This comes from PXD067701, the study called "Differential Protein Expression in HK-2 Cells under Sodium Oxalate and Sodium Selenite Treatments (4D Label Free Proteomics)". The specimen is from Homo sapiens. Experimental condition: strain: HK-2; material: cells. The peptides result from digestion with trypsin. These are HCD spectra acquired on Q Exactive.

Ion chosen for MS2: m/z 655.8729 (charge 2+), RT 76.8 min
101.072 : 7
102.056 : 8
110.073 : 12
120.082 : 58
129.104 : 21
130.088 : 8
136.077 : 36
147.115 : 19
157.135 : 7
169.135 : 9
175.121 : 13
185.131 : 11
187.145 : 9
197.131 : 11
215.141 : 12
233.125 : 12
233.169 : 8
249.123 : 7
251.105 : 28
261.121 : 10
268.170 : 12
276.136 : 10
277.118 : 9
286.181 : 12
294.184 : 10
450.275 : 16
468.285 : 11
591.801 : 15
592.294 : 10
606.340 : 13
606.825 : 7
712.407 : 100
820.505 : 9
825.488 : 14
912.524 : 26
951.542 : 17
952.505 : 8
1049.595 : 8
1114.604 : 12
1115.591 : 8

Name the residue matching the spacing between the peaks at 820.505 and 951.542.
The gap is 131.037, which matches methionine (M), residue mass 131.040.

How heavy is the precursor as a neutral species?
Take the m/z, subtract 1.00728, multiply what remains by 2, and you get 1309.731 Da.

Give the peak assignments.
147.115 → y1
820.505 → y7
951.542 → y8
1114.604 → y9
606.340 → y10(2+)
197.131 → b2
129.104 → y1-H2O
130.088 → y1-NH3
169.135 → a2
136.077 → immonium Y

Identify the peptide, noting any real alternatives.
- VPYMANVYLIK - very high, 99%

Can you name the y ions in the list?
y1, y7, y8, y9 and y10.

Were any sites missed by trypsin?
Missed cleavages: none.